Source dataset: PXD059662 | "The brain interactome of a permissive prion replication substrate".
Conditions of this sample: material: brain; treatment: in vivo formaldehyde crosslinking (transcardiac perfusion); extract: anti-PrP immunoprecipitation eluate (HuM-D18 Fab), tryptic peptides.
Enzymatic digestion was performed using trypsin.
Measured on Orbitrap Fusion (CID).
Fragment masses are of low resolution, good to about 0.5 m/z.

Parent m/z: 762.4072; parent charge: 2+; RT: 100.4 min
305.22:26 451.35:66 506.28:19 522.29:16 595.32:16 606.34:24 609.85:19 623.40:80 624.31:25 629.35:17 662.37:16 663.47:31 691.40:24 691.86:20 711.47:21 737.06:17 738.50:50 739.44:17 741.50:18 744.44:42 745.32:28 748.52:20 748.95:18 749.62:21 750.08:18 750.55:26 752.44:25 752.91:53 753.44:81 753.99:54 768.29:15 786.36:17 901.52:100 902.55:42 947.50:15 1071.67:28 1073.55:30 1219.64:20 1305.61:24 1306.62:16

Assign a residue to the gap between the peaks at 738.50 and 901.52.
The two peaks differ by 163.02; this matches tyrosine (Y), residue mass 163.06.

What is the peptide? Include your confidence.
  AAYFGIYDTAK(itraq8) (prob. 99%)

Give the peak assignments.
451.35 -> y1; 522.29 -> y2; 606.34 -> y3-NH3 or b6-NH3; 609.85 -> y8 2+; 623.40 -> b6 or y3; 691.40 -> y9 2+; 738.50 -> y4; 739.44 -> y4 13C; 753.44 -> prec-H2O 2+; 786.36 -> b7; 901.52 -> y5; 902.55 -> y5 13C; 1071.67 -> y7; 1073.55 -> b10